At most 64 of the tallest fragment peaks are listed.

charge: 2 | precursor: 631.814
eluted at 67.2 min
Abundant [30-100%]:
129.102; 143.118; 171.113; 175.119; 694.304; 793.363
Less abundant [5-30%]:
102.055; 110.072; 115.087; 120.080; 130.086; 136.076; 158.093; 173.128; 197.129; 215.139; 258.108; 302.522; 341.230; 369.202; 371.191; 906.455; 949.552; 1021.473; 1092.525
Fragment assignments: b2 (171.113) | a2 (143.118) | y5 (694.304) | y1 (175.119) | y6 (793.363) | int AAD (258.108) | y8 (1021.473) | y7 (906.455) | y9 (1092.525) | immonium E (102.055) | y1-NH3 (158.093) | int AADL (371.191)
Possible peptides:
1. VAADLVC[+57.0215]VMER | high, 99%
Monoisotopic mass: 1261.6159 Da; Bond coverage: 6 of 10; Observed mass: 1261.613 Da; Residues whose order the peaks leave open: V1-A2, C7-E10

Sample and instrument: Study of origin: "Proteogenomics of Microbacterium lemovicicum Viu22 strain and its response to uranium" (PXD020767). The sample was taken from Microbacterium sp. LEw-1055. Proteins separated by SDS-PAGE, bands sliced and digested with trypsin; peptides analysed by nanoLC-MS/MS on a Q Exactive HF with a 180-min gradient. The sample: strain: Viu22. Enzyme used for proteolysis: trypsin. Source instrument: Q Exactive HF.